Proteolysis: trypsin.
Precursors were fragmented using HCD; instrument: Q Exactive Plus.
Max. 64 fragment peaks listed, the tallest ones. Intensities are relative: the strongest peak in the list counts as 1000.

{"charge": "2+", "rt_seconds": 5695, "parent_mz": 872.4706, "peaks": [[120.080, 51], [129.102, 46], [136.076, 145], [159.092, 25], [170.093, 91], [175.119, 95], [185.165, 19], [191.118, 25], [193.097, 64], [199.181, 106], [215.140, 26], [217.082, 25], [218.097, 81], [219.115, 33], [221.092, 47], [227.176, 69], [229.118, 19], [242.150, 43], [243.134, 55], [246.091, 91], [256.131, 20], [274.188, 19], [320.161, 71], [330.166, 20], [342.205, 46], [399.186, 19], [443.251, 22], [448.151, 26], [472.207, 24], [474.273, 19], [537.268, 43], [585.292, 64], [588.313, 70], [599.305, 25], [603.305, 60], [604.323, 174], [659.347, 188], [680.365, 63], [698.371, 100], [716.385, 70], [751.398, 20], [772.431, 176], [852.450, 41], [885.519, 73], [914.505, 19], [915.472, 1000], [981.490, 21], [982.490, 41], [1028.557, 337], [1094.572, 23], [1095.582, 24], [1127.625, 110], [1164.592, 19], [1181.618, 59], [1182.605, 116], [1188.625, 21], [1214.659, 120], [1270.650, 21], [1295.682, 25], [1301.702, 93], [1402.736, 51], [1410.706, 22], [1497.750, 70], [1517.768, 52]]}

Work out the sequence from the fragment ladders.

The precursor, m/z 872.4706 with charge state 2+, has neutral mass 1742.927 Da.

y series, reading in from the C-terminus, initial value water plus a proton (19.018):
y1 175.119: +156.101 = R
y2 274.188: +99.069 = V
y 604.323: +330.135 = a gap, not read here
y 915.472: +311.149 = a gap, not read here
y 1028.557: +113.085 = L/I
y 1127.625: +99.068 = V
y 1214.659: +87.034 = S
y 1301.702: +87.043 = S
y 1402.736: +101.034 = T
y 1517.768: +115.032 = possibly D
MH+ exceeds the last y ion by 226.17, corresponding to possibly L/I + L/I

The b series is read from the N-terminus and starts from a proton (1.007):
b2 227.176: +226.169 = possibly L/I + L/I
b3 342.205: +115.029 = possibly D
b4 443.251: +101.046 = T
b 716.385: +273.134 = possibly C(+57.02) + L/I

That gives [226.169 Da][115.029 Da]TSSVL[311.149 Da][330.135 Da]VR; these steps do not settle the rest. Each L may be isoleucine.

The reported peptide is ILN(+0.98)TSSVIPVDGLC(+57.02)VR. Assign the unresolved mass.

IL weighs 226.168, for the gap of 226.169.
N(+0.98) weighs 115.027, for the gap of 115.029.
PVD weighs 311.148, for the gap of 311.149.
GLC(+57.02) weighs 330.136, for the gap of 330.135.
The whole peptide comes to 1742.924 Da, against 1742.927 measured.

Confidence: 0.99
Annotated peaks:
mz,ion
175.119,y1
274.188,y2
604.323,y5
915.472,y8
1028.557,y9
1127.625,y10
1214.659,y11
1301.702,y12
1402.736,y13
1517.768,y14
227.176,b2
342.205,b3
443.251,b4
716.385,b7
599.305,b6-H2O
698.371,b7-H2O
199.181,a2
217.082,int N(+0.98)T
229.118,int LN(+0.98)
330.166,int LN(+0.98)T